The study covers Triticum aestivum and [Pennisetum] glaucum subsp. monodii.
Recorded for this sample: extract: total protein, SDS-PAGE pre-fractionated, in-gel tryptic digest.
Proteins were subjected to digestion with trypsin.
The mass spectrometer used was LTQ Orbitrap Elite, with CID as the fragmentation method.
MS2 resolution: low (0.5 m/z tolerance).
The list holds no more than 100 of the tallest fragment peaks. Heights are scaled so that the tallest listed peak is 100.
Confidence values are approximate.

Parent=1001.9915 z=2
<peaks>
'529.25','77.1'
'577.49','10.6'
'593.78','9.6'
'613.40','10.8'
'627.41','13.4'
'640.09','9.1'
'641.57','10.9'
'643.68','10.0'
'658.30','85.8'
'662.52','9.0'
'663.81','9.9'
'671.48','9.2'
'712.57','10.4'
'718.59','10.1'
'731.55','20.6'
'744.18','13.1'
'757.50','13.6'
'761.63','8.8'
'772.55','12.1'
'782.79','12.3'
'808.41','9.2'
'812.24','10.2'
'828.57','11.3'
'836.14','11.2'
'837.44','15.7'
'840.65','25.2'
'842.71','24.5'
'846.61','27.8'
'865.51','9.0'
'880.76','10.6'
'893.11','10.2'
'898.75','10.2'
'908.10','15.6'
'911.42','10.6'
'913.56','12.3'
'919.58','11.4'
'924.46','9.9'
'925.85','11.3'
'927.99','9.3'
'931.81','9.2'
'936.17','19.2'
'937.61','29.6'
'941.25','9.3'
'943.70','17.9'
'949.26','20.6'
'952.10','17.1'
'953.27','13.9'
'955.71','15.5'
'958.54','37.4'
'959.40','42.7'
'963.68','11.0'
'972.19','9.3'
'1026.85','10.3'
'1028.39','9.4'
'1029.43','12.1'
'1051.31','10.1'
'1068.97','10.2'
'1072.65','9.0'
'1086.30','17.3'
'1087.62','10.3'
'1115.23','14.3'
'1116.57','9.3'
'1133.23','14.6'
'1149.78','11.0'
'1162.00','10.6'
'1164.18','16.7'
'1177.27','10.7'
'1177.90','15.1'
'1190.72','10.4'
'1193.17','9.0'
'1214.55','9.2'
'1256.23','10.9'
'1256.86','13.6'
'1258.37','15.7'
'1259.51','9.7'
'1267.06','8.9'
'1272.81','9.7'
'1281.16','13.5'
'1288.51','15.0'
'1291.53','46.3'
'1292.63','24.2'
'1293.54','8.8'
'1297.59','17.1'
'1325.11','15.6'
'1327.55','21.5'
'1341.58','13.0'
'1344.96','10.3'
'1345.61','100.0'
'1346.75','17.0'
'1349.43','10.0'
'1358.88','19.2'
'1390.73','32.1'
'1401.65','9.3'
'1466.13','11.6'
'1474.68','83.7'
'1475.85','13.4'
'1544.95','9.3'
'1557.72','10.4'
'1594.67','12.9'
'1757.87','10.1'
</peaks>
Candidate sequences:
1) DAEAILVNSFDAVEPDAAR [near certain]
Modifications: none; Formula: C86H135N23O32; Theoretical neutral mass: 2001.9643 Da; Matched intensity: 31%; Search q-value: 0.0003; Precursor neutral mass: 2001.968 Da
Marked peaks: 529.25 -> y5, 613.40 -> b6, 658.30 -> y6, 757.50 -> y7, 808.41 -> b8-H2O, 1291.53 -> y12, 1292.63 -> y12 isotope, 1345.61 -> b13, 1346.75 -> b13 isotope, 1390.73 -> y13, 1474.68 -> b14, 1475.85 -> b14 isotope, 1757.87 -> b17